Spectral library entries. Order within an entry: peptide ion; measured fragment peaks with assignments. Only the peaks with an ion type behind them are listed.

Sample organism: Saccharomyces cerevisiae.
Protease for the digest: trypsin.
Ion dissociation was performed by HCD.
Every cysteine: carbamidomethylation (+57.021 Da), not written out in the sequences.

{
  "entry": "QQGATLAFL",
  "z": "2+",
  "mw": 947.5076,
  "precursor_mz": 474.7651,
  "data": {"84.045": [3, "imm Q-NH3"],"86.097": [38, "imm L/I"],"101.072": [2, "a1"],"120.081": [100, "imm F"],"129.067": [2, "int GA"],"132.103": [18, "y1"],"191.120": [5, "int AF-CO"],"212.105": [2, "int GAT-H2O"],"219.115": [3, "int AF"],"230.116": [1, "int GAT"],"240.100": [2, "b2-NH3"],"257.127": [3, "b2"],"279.173": [20, "y2"],"297.122": [4, "b3-NH3"],"358.176": [1, "int QGAT"],"367.176": [2, "b4-H2O"],"368.160": [3, "b4-NH3"],"385.187": [1, "b4"],"468.225": [4, "b5-H2O"],"469.209": [4, "b5-NH3"],"486.236": [3, "b5"],"581.310": [7, "b6-H2O"],"582.298": [3, "b6-NH3"],"599.321": [4, "b6"],"642.367": [1, "a7"],"652.348": [9, "b7-H2O"],"653.338": [3, "b7-NH3"],"670.359": [5, "b7"],"799.420": [1, "b8-H2O"]}
}
ID confidence: 99%

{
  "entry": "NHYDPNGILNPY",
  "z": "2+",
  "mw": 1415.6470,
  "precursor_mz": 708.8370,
  "data": {"136.077": [7, "imm Y"],"252.112": [11, "b2"],"279.136": [100, "y2"],"375.170": [4, "y3-H2O"],"376.153": [5, "y3-NH3"],"393.181": [9, "y3"],"399.666": [9, "b7++"],"415.177": [5, "b3"],"530.205": [17, "b4"],"609.342": [6, "int PNGILN"],"798.324": [16, "b7"],"883.415": [6, "a8"],"911.408": [25, "b8"],"1007.471": [5, "b9-NH3"],"1024.494": [15, "b9"],"1121.511": [5, "b10-NH3"],"1138.538": [21, "b10"]}
}
ID confidence: 99%